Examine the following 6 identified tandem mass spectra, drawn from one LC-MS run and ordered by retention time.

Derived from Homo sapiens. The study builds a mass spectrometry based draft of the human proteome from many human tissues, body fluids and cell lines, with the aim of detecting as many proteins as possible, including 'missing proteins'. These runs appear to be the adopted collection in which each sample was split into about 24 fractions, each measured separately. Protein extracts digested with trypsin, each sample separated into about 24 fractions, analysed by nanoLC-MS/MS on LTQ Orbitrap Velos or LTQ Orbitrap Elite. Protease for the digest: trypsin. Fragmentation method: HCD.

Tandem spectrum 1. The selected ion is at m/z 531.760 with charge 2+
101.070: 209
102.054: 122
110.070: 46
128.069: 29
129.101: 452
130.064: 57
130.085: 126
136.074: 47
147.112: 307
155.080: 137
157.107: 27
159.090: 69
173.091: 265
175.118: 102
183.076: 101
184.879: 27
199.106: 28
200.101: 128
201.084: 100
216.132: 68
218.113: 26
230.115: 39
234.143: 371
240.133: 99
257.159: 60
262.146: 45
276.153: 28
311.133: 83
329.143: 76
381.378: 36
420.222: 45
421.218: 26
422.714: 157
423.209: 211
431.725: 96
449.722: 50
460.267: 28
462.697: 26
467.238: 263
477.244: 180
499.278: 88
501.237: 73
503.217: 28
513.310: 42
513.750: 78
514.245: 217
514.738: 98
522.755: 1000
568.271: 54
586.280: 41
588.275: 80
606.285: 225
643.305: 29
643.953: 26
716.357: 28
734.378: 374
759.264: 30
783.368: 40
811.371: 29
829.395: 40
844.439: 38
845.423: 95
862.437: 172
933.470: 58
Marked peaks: 101.070 Imm-Q; 102.054 a1; 129.101 y1-H2O; 130.085 y1-NH3; 147.112 y1; 159.090 Imm-W; 173.091 a2; 183.076 b2-H2O; 200.101 int. AQ; 201.084 b2; 216.132 y2-H2O; 234.143 y2; 257.159 int. QK; 311.133 b3-H2O; 329.143 b3; 420.222 y3; 422.714 y7-H2O^2; 423.209 y7-NH3^2; 431.725 y7^2; 467.238 y8^2; 477.244 y4; 522.755 prec-H2O^2; 568.271 b5-H2O; 586.280 b5; 588.275 y5-H2O; 606.285 y5; 643.305 b6; 734.378 y6; 811.371 b7-H2O; 844.439 y7-H2O; 845.423 y7-NH3; 862.437 y7; 933.470 y8
Ranked matches:
- EAQKEGWSK [confident, 99%]
Elemental formula: C46H71N13O16
Matched intensity: 77%
Protein's organism: Homo sapiens
Order not shown by the fragments: none

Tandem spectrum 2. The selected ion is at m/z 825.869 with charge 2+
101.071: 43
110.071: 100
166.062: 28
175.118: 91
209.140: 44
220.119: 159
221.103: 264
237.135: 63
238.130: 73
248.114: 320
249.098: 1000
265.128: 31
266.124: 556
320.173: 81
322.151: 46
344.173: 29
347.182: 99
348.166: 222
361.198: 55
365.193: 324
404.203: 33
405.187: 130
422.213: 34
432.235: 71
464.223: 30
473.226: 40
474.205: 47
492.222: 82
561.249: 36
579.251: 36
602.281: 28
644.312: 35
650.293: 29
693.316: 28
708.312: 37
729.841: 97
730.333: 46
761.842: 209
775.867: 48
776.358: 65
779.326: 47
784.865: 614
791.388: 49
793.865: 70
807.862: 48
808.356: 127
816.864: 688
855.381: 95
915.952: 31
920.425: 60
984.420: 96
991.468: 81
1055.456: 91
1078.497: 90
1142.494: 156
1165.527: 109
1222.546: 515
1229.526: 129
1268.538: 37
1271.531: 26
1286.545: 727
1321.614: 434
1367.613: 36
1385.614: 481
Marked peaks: 101.071 a1; 110.071 Imm-H; 175.118 y1; 209.140 int. HV-CO; 237.135 int. HV; 238.130 a2; 248.114 b2-H2O; 249.098 b2-NH3; 266.124 b2; 344.173 y2-NH3; 347.182 b3-H2O; 348.166 b3-NH3; 361.198 y2; 365.193 b3; 404.203 b4-H2O; 405.187 b4-NH3; 422.213 b4; 432.235 y3; 492.222 b5-NH3; 579.251 b6-NH3; 644.312 y5-CH4SO; 650.293 b7-NH3; 693.316 y12^2; 708.312 y5; 729.841 y13-CH4SO^2; 761.842 y13^2; 779.326 b8-NH3; 791.388 y6-CH4SO; 793.865 prec-CH4SO^2; 816.864 prec-H2O^2; 855.381 y6; 920.425 y7-CH4SO; 984.420 y7; 991.468 y8-CH4SO; 1055.456 y8; 1078.497 y9-CH4SO; 1142.494 y9; 1165.527 y10-CH4SO; 1222.546 y11-CH4SO; 1229.526 y10; 1268.538 y11-H2O; 1286.545 y11; 1321.614 y12-CH4SO; 1367.613 y12-H2O; 1385.614 y12
Ranked matches:
- QHVGSSAEFM(+15.99)EAWR [confident, 99%]
Elemental formula: C71H103N21O23S
Matched intensity: 81%
Protein's organism: Homo sapiens
Order not shown by the fragments: M10-E11

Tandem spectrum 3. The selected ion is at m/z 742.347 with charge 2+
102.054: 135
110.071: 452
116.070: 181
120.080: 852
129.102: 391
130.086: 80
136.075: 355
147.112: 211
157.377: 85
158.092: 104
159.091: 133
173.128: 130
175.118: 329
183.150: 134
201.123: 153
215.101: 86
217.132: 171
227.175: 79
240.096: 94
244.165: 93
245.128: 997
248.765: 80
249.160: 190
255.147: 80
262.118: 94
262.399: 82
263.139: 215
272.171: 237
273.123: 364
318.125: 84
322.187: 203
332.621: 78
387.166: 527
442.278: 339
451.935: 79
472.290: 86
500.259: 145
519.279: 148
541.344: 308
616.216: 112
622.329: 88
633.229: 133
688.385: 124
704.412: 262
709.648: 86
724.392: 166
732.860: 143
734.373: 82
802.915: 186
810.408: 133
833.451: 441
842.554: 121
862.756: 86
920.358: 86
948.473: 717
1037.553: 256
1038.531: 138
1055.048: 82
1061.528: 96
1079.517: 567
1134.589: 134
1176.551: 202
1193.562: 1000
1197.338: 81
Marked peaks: 102.054 Imm-E; 116.070 a1; 120.080 Imm-F; 136.075 Imm-Y; 158.092 y1-NH3; 175.118 y1; 255.147 y2-NH3; 262.118 int. FN; 263.139 a2; 272.171 y2; 273.123 b2-H2O; 387.166 b3-H2O; 442.278 y4; 541.344 y5; 633.229 b5-H2O; 704.412 y6; 833.451 y7; 948.473 y8; 1079.517 y9; 1193.562 y10
Ranked matches:
- (+42.01)-TFNMDEYVGLPR [confident, 99%]
Elemental formula: C66H98N16O21S
Matched intensity: 51%
Order not shown by the fragments: T1-F2, G9-L10

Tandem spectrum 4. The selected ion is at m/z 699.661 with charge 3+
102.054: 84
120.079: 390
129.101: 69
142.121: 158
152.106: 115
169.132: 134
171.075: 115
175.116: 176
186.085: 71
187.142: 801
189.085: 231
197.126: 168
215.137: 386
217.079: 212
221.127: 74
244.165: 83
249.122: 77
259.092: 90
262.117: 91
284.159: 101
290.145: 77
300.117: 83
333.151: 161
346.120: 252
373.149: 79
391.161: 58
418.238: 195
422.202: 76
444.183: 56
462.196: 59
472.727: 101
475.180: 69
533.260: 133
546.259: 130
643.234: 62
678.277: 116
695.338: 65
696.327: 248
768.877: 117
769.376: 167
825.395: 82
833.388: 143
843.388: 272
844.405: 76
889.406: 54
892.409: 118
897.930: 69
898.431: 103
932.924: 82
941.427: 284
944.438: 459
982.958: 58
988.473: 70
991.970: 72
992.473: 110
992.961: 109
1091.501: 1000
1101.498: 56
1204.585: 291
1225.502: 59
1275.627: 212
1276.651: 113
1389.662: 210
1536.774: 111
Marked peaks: 102.054 Imm-E; 120.079 Imm-F; 171.075 int. TS-H2O; 175.116 y1; 186.085 int. NA; 187.142 a2; 189.085 int. TS; 197.126 b2-H2O; 215.137 b2; 217.079 int. SE; 221.127 int. FT-CO; 249.122 int. FT; 259.092 int. EE; 262.117 int. FN; 284.159 b3-H2O; 290.145 y2; 333.151 int. FNA; 346.120 int. SEE; 373.149 int. EFN-H2O; 391.161 int. EFN; 418.238 y3; 422.202 y6^2; 462.196 int. EFNA; 472.727 y7^2; 533.260 y4; 546.259 y8^2; 695.338 y11^2; 696.327 y5; 768.877 y12^2; 769.376 y12^2 isotope; 825.395 y6-H2O; 833.388 y13^2; 843.388 y6; 889.406 y14-NH3^2; 892.409 b8; 897.930 y14^2; 898.431 y14^2 isotope; 932.924 y15-NH3^2; 941.427 y15^2; 944.438 y7; 982.958 y16-H2O^2; 988.473 b9-NH3; 991.970 y16^2; 992.473 y16^2 isotope; 1091.501 y8; 1204.585 y9; 1275.627 y10; 1389.662 y11; 1536.774 y12
Ranked matches:
- LTSEEFNAIFTFYDKDR with an M+1 precursor [fairly confident, 90%]
Elemental formula: C96H138N22O31
Matched intensity: 87%
Protein's organism: Homo sapiens
Order not shown by the fragments: none

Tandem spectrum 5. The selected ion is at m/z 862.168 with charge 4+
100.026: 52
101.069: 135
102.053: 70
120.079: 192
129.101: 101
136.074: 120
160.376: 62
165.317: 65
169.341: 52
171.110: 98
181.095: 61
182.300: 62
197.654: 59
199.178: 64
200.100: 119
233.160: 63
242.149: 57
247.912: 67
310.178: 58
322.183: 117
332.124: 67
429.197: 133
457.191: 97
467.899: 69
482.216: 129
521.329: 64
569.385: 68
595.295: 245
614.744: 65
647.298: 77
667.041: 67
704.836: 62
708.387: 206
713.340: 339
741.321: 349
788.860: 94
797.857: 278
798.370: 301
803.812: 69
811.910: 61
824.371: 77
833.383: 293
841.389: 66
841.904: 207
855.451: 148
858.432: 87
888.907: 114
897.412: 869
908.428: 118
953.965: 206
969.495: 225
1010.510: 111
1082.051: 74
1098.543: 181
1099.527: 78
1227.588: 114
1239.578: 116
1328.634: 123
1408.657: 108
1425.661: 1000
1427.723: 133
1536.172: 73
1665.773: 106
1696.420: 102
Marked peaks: 101.069 Imm-Q; 102.053 Imm-E; 120.079 Imm-F; 136.074 Imm-Y; 200.100 int. AQ; 242.149 int. QI; 322.183 y2; 332.124 int. EMA; 457.191 int. PTEE; 482.216 y3; 595.295 y4; 704.836 y11-NH3^2; 708.387 y5; 713.340 y11^2; 741.321 b13^2; 788.860 b14-H2O^2; 833.383 b15^2; 855.451 y6; 888.907 b16-NH3^2; 897.412 b16^2; 908.428 b8; 953.965 b17^2; 969.495 y7; 1010.510 b18^2; 1098.543 y8; 1227.588 y9; 1328.634 y10; 1408.657 y11-NH3; 1425.661 y11; 1665.773 b15
Ranked matches:
- YDKNSDGKIEMAELAQILPTEENFLLC(+57.02)FR with an M+1 precursor [fairly confident, 90%]
Elemental formula: C152H238N38O49S2
Matched intensity: 66%
Protein's organism: Homo sapiens
Order not shown by the fragments: Y1-K8, I9-E13, L14-A15, F28-R29

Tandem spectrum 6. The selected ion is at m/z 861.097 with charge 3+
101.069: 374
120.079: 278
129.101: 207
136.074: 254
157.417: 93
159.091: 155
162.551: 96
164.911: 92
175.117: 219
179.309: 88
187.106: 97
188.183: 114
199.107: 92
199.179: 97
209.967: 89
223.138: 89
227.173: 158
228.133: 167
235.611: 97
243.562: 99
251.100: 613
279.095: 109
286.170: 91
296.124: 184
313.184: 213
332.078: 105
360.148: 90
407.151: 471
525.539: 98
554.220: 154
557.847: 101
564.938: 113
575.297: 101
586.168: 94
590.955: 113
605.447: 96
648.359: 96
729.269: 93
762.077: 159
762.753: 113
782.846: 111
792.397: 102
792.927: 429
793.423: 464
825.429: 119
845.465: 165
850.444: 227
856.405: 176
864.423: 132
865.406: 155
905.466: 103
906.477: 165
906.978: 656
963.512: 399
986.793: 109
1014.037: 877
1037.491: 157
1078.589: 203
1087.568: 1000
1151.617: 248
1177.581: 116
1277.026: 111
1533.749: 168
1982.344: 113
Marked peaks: 101.069 Imm-Q; 120.079 Imm-F; 136.074 Imm-Y; 159.091 Imm-W; 175.117 y1; 199.179 int. IL-CO; 227.173 int. IL; 251.100 a2; 279.095 b2; 407.151 b3; 554.220 b4; 575.297 y4; 792.927 y14^2; 793.423 y14^2 isotope; 850.444 y15^2; 864.423 b7-NH3; 906.978 y16^2; 963.512 y17^2; 1014.037 y18^2; 1078.589 y19-H2O^2; 1087.568 y19^2; 1151.617 y20^2
Ranked matches:
- DYQFTILDVRPALDSLSAVWDR with an M+1 precursor [fairly confident, 90%]
Elemental formula: C117H178N30O36
Matched intensity: 60%
Protein's organism: Homo sapiens
Order not shown by the fragments: D1-Y2, V9-A18, V19-D21